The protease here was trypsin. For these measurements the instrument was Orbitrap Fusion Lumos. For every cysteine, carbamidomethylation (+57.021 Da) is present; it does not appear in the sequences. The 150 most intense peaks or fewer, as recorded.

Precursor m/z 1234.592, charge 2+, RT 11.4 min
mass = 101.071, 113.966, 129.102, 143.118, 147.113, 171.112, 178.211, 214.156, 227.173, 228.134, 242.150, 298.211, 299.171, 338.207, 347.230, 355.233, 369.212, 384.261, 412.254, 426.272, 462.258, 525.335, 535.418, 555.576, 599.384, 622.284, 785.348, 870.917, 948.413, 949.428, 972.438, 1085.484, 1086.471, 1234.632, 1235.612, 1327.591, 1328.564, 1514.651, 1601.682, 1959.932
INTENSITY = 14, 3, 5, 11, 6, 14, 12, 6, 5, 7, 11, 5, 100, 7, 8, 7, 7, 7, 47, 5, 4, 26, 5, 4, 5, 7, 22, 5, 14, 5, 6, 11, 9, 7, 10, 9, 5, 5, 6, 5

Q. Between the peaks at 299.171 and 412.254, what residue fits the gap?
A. gap=113.083; residue=leucine or isoleucine (L/I); residue mass=113.084

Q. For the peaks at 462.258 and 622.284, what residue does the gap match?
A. gap=160.026; residue=cysteine (C) with carbamidomethylation; residue mass=160.031

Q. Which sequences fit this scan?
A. {"AVQLLLETSADNQHYYCDSLK": "99%"}

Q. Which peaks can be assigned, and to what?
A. immonium Q = 101.07, y1-H2O = 129.10, a2 = 143.12, y1 = 147.11, b2 = 171.11, int QL-CO = 214.16, int LL = 227.17, int VQ = 228.13, int QL = 242.15, b3 = 299.17, y3 = 347.23, int QLL = 355.23, a4 = 384.26, b4 = 412.25, y4 = 462.26, b5 = 525.34, y5 = 622.28, y6 = 785.35, y7 = 948.41, y16 2+ = 972.44, y8 = 1085.48, y10 = 1327.59

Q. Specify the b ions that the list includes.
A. b2, b3, b4 and b5.

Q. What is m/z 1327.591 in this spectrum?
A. What appears at m/z 1327.591 is y10, namely the last 10 residues (NQHYYCDSLK), charge 1+.